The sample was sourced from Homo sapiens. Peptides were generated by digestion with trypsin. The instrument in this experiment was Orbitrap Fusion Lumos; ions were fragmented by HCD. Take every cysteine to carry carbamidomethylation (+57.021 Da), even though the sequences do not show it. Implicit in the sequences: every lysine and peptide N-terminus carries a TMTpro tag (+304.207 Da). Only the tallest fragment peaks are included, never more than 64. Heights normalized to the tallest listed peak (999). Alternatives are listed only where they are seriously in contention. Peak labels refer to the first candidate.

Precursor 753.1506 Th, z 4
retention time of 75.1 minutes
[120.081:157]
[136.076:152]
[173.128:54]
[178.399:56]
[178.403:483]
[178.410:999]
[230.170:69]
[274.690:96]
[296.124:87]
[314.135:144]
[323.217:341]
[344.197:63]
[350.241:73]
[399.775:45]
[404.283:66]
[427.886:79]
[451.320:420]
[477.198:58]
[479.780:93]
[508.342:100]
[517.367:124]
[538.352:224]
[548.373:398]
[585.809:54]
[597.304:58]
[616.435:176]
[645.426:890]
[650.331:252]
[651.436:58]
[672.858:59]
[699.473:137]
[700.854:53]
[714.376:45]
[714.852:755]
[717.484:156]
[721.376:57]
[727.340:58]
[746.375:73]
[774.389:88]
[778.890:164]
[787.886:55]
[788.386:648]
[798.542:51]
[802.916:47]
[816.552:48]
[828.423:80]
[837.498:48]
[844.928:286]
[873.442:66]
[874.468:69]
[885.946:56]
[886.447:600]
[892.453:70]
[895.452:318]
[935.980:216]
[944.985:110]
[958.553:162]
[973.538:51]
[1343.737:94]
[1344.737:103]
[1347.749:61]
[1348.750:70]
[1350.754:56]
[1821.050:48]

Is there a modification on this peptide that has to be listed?
Yes, specifically oxidation on M12.

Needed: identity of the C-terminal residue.
Lysine, written K.

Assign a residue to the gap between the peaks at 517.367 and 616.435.
Here the gap is 99.068, a match for valine (V) with its residue mass of 99.068.

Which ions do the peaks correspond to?
y1 451.320
y12-17(2+) 844.928
b3 616.435
b4 717.484
b4-18 699.473
b2 517.367
y2 508.342
y10(2+) 746.375
y5 874.468
b1 404.283
y9(2+) 672.858
y6 973.538
b5-18 798.542
b5 816.552
y11(2+) 802.916
y10-64(2+) 714.376

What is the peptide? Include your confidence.
1) VLVTVEEDDTIM[Oxidation]EELVDNHGK (90%)